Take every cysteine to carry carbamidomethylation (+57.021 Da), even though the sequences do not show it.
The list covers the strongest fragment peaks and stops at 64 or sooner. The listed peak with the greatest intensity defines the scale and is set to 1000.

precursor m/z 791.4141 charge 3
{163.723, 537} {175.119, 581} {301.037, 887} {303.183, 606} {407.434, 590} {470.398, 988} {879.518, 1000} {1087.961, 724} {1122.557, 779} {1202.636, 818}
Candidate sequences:
* KAESGEEVAGVLGHELNHVLQR (60%)
Assigned peaks:
{163.723, 537} [?] {175.119, 581} [y1+] {301.037, 887} [?] {303.183, 606} [y2+] {407.434, 590} [?] {470.398, 988} [?] {879.518, 1000} [y7+] {1087.961, 724} [?] {1122.557, 779} [y21++] {1202.636, 818} [y10+]

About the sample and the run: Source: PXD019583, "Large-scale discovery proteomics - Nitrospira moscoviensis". Organism(s): Nitrospira moscoviensis. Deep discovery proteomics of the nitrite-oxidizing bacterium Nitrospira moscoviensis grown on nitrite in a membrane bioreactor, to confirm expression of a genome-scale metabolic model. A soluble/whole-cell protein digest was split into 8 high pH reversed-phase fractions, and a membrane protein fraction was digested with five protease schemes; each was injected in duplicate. The sample: run type: fraction series; strain: M-1; genome: NZ_CP011801.1; material: cells; medium: NOB mineral salts medium with nitrite; setting: membrane bioreactor, steady state; extract: soluble protein fraction, high pH reversed-phase fractionated; fraction: high pH fraction 8. Proteolysis was carried out with trypsin. Source instrument: Q Exactive.